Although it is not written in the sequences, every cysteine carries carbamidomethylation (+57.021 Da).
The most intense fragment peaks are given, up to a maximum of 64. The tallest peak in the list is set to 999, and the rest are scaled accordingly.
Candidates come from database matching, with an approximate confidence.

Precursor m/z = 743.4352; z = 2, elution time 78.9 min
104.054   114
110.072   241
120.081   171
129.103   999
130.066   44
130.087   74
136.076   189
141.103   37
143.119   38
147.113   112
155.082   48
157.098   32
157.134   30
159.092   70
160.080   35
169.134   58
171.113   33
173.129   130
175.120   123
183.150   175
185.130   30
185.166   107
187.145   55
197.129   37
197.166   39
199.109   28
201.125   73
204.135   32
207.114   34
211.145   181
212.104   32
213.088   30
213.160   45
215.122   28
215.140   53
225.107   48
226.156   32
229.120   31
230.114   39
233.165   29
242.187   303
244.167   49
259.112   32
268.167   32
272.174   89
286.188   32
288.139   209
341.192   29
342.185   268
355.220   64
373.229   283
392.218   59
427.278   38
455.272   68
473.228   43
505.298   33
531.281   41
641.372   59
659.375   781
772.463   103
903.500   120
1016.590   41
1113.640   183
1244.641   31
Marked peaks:
ion	m/z
Imm-M	104.054
y(1)-H2O	129.103
y(1)-NH3	130.087
y(1)	147.113
b(2)	242.187
IPG internal	268.167
MPI internal	342.185
b(3)-H2O	355.220
b(3)	373.229
y(4)	392.218
PIMI internal	455.272
MPIM internal	473.228
y(5)	505.298
y(7)	659.375
y(8)	772.463
y(9)	903.500
y(10)	1016.590
y(11)	1113.640
Likeliest peptide: LKMPIMIPGLGSTK, 0.99
Mods: none
Molecular formula: C67H120N16O17S2
Calculated mass: 1484.8459 Da
Backbone bonds with an ion: 9 of 13
Protein: Glutamate synthase (NADPH) large chain (KsCSTR_24380, Q1Q3W5)
Species: Kuenenia stuttgartiensis
Measured neutral mass: 1484.856 Da
Residues whose order the peaks leave open: L1-K2, P8-G9, G11-T13

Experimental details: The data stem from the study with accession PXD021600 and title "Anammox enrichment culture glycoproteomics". Organisms in this study: Candidatus Kuenenia stuttgartensis and Candidatus Brocadia sapporoensis. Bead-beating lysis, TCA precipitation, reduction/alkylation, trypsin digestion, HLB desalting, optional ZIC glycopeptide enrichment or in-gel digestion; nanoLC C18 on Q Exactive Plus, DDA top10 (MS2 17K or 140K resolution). Recorded for this sample: material: enrichment culture biomass. The protein sample was treated with trypsin for digestion. Acquired with HCD fragmentation.